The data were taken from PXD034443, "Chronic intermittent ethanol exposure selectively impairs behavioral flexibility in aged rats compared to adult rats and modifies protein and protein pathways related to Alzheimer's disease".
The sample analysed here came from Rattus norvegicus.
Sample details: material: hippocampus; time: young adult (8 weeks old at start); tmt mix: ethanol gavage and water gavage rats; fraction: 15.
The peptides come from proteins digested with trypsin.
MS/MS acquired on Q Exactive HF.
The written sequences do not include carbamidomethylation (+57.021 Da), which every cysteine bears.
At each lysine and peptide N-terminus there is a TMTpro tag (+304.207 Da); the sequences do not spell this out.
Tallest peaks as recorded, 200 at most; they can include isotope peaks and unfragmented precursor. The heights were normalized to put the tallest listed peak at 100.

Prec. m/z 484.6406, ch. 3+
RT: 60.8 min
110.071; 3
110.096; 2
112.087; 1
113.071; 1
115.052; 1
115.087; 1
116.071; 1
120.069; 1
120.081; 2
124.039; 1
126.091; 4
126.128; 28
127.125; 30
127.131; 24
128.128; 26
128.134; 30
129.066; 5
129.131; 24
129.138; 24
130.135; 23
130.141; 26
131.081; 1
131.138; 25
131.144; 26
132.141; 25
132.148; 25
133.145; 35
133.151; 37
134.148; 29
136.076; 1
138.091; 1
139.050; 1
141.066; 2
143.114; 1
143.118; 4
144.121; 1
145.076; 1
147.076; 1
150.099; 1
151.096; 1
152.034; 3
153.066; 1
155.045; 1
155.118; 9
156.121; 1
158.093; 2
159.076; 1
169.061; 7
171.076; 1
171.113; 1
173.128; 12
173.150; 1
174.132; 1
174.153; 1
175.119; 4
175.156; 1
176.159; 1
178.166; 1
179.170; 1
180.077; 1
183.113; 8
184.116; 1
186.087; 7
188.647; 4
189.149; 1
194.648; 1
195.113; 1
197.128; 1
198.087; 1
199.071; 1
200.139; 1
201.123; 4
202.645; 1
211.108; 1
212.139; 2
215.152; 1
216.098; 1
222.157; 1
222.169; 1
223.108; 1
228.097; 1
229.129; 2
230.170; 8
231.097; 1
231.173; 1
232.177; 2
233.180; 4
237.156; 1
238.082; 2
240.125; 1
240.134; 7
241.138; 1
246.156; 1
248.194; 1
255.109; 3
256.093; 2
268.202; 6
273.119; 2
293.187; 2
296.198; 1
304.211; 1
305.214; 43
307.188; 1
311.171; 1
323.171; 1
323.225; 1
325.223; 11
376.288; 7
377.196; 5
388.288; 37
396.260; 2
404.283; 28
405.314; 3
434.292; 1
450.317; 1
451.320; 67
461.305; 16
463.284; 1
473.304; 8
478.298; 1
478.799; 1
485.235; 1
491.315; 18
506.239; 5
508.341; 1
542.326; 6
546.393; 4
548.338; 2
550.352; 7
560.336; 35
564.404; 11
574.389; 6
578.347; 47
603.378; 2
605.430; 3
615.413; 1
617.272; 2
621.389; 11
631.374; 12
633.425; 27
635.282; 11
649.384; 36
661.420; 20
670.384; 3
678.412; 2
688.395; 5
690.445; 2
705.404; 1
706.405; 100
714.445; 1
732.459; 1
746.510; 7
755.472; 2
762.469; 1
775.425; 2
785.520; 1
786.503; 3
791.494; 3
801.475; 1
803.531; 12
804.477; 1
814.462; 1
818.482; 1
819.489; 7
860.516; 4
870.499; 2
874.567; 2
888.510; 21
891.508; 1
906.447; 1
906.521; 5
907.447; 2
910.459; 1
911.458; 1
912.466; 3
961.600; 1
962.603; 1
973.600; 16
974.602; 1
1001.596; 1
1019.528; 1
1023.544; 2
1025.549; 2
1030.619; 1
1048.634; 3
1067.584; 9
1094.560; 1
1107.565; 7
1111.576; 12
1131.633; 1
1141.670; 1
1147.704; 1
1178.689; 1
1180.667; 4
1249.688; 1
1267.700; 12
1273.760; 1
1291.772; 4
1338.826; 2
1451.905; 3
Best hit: VSSAGLS(-18.01)LK
Confidence: good
Intensity explained: 75% | Bonds covered: 8 of 8 | From protein: Alpha-internexin (Ina, P23565) | Protein positions: 439-447 | Species: Rattus norvegicus | Observed mass: 1450.900 Da
Labelled peaks: 706.41 [b5] | 451.32 [y1] | 578.35 [b3] | 305.21 [intact tag] | 133.15 [reporter ion] | 649.38 [b4] | 133.15 [reporter ion] | 560.34 [b3-H2O] | 128.13 [reporter ion] | 127.13 [reporter ion] | 134.15 [reporter ion] | 404.28 [b1] | 126.13 [reporter ion] | 633.43 [y3] | 128.13 [reporter ion] | 130.14 [reporter ion] | 131.14 [reporter ion] | 132.15 [reporter ion] | 131.14 [reporter ion] | 132.14 [reporter ion] | 127.13 [reporter ion] | 129.13 [reporter ion] | 129.14 [reporter ion] | 130.14 [reporter ion] | 888.51 [b7] | 491.32 [b2] | 973.60 [a8] | 631.37 [b4-H2O] | 803.53 [y5] | 621.39 [a4] | 564.40 [y2] | 155.12 [int LS(-18.01)-CO] | 183.11 [int LS(-18.01)] | 473.30 [b2-H2O] | 819.49 [b6] | 376.29 [a1] | 746.51 [y4] | 550.35 [a3] | 240.13 [int GLS(-18.01)] | 129.07 [int AG] | 688.40 [b5-H2O] | 143.12 [int GL-CO] | 860.52 [a7] | 546.39 [y2-H2O] | 791.49 [a6] | 1451.91 [parent] | 786.50 [y5-NH3] | 1048.63 [y8] | 678.41 [a5] | 870.50 [b7-H2O] | 874.57 [y6] | 141.07 [int SA-H2O] | 171.11 [int GL] | 615.41 [y3-H2O] | 296.20 [int LS(-18.01)L] | 434.29 [y1-NH3] | 159.08 [int SA] | 131.08 [int SA-CO] | 241.14 [int GLS(-18.01) iso1] | 311.17 [int AGLS(-18.01)] | 198.09 [int SAG-H2O] | 216.10 [int SAG] | 974.60 [a8 iso1] | 156.12 [int LS(-18.01)-CO iso1] | 962.60 [y7 iso1] | 184.12 [int LS(-18.01) iso1] | 961.60 [y7] | 1001.60 [b8] | 144.12 [int GL-CO iso1] | 785.52 [y5-H2O] | 801.48 [b6-H2O] | 1030.62 [y8-H2O]